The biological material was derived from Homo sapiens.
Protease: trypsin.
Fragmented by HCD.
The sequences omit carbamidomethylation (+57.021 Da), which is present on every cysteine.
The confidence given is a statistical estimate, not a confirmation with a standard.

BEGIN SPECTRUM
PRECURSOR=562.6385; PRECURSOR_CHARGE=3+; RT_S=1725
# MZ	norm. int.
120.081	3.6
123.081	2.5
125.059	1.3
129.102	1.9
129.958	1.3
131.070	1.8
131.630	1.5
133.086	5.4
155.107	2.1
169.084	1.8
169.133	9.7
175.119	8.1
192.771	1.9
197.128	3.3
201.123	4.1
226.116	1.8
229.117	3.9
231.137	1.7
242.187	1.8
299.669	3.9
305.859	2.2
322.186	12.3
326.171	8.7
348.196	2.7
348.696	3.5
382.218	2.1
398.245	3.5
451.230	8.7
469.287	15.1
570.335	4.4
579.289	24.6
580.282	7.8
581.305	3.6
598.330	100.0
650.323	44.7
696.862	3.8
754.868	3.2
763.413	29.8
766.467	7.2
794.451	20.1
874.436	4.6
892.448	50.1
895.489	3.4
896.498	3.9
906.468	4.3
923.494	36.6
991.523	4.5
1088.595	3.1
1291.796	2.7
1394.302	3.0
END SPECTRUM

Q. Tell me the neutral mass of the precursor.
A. Taking the proton mass 1.00728 off the m/z and then multiplying by 3 gives 1684.894 Da.

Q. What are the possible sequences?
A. [+43.0058]-RVVAEPVELAQEFR - firm

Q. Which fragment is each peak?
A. 120.081: imm(F); 169.133: internal-PV-CO; 175.119: y1+; 197.128: internal-PV; 201.123: internal-VE-CO; 226.116: y3++; 229.117: internal-VE; 299.669: b5++; 322.186: y2+; 326.171: internal-EPV; 348.196: b6++; 398.245: b3+; 451.230: y3+; 469.287: b4+; 570.335: a5+; 579.289: y4+; 581.305: b5-NH3+; 598.330: b5+; 650.323: y5+; 763.413: y6+; 794.451: b7+; 874.436: y7-H2O+; 892.448: y7+; 906.468: b8-NH3+; 923.494: b8+; 991.523: y8+

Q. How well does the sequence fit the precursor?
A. Theoretical m/z = 562.6372, thus error = +2.4 ppm.

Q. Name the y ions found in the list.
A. y1, y2, y3, y4, y5, y6, y7 and y8.

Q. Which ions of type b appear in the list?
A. b3, b4, b5, b6, b7 and b8.

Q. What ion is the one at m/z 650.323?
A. The ion at m/z 650.323 is y5+, corresponding to the last 5 residues (AQEFR), charge 1+.